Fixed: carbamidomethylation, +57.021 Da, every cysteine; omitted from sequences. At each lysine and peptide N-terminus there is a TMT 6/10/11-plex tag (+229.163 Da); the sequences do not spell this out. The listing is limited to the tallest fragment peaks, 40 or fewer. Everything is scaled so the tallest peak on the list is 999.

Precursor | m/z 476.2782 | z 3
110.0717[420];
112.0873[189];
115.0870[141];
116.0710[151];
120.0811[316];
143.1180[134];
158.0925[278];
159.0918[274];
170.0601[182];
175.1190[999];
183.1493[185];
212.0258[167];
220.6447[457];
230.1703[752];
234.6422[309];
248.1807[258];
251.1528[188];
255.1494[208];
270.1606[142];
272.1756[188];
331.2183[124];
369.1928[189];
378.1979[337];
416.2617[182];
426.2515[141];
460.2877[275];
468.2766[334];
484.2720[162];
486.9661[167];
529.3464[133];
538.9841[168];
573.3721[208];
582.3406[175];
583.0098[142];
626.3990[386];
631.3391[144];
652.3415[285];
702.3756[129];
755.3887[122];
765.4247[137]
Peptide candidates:
1) THATDVLTLAR | 99%
Modified residues: only the fixed ones
Chemical formula: C59[13C]4H108N17[15N]O19
Calculated mass: 1425.8143 Da
Error: -1.0 ppm
Matched intensity: 51%
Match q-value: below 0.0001
Measured neutral mass: 1425.813 Da
Fragment ions: 110.07 [H immonium], 112.09 [R-NH3 immonium], 158.09 [y1-NH3], 175.12 [y1], 230.17 [whole tag], 234.64 [b2^2+], 270.16 [b3^2+], 331.22 [b1], 369.19 [b5-H2O^2+], 378.20 [b5^2+], 460.29 [y4], 468.28 [b2], 484.27 [b7^2+], 573.37 [y5], 582.34 [b9-H2O^2+], 755.39 [b5]

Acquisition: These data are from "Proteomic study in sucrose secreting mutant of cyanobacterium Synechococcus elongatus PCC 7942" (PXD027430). Sample organism: Synechococcus elongatus PCC 7942 = FACHB-805. Recorded for this sample: strain: PCC 7942. Digestion of the proteins employed trypsin. Instrument used: Q Exactive HF.